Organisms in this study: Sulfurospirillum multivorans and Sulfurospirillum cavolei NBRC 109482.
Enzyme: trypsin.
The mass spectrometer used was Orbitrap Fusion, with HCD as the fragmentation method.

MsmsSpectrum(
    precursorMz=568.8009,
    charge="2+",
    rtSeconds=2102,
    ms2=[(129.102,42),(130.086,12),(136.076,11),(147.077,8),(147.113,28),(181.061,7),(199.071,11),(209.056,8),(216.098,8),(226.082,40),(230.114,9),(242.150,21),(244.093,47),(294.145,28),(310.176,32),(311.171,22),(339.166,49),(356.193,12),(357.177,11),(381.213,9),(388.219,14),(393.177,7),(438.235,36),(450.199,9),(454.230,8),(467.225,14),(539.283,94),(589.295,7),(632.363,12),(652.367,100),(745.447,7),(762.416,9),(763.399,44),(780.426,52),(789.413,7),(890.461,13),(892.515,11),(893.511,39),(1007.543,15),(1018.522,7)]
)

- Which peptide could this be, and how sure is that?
  ENLQITGAYK (confidence 0.99)

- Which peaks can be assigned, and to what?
  m/z 129.102: y1-H2O
m/z 130.086: y1-NH3
m/z 136.076: Y immonium
m/z 147.113: y1
m/z 216.098: a2
m/z 226.082: b2-H2O
m/z 230.114: int(TGA)
m/z 242.150: int(LQ)
m/z 244.093: b2
m/z 310.176: y2
m/z 339.166: b3-H2O
m/z 356.193: int(NLQ)
m/z 357.177: b3
m/z 381.213: y3
m/z 393.177: int(TGAY)
m/z 438.235: y4
m/z 467.225: b4-H2O
m/z 539.283: y5
m/z 652.367: y6
m/z 762.416: y7-H2O
m/z 763.399: y7-NH3
m/z 780.426: y7
m/z 893.511: y8
m/z 1007.543: y9

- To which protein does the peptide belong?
  Threonine ammonia-lyase (CFH80_08330, A0A2D3W5V0, Sulfurospirillum cavolei), residues 42 to 51 (shared; other genes: 1).

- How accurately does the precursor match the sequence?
  theoretical_mz=568.8009; error=-0.1 ppm.

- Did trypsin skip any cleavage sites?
  No missed sites.